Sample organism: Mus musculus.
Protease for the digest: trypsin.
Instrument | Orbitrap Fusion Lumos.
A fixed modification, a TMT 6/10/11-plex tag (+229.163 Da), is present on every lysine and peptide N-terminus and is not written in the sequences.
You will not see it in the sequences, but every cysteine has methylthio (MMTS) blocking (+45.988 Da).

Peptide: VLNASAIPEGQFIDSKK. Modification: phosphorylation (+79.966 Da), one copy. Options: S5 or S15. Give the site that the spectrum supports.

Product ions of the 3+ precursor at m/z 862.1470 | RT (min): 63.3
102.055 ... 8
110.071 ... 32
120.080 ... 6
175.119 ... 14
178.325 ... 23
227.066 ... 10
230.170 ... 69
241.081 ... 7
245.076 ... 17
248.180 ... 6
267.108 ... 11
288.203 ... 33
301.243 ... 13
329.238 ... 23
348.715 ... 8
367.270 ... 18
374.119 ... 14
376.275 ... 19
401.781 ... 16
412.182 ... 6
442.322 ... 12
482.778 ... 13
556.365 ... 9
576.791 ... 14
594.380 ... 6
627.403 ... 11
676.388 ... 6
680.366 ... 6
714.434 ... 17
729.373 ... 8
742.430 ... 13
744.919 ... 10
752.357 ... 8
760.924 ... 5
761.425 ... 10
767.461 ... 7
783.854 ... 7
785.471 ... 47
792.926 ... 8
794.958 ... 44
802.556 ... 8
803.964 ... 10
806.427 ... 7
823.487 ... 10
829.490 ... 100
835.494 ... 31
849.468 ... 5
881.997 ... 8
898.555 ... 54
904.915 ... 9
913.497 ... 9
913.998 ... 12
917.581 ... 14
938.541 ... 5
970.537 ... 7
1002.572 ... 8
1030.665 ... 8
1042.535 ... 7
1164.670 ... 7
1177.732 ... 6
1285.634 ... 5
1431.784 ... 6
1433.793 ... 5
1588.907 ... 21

The modification is on S15: VLNASAIPEGQFIDS[Phospho]KK. Looking at b5 at 714.434, b6 at 785.471 and b7 at 898.555, the match is with S15, not with S5.

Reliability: high
Matched peaks: 376.28 [y1 +K] | 367.27 [y2^2+ +K] | 329.24 [b1 +V] | 442.32 [b2 +L] | 556.37 [b3 +N] | 627.40 [b4 +A] | 714.43 [b5 +S] | 785.47 [b6 +A] | 898.56 [b7 +I] | 802.56 [y3-H3PO4] | 401.78 [y3-H3PO4^2+] | 917.58 [y4-H3PO4] | 1030.67 [y5-H3PO4] | 1177.73 [y6-H3PO4] | 1588.91 [y10-H3PO4] | 794.96 [y10-H3PO4^2+] | 767.46 [b6-H2O] | 301.24 [a1] | 829.49 [precursor-H3PO4^3+] | 412.18 [internal-PEGQ] | 102.06 [Imm-E] | 120.08 [Imm-F] | 230.17 [whole tag]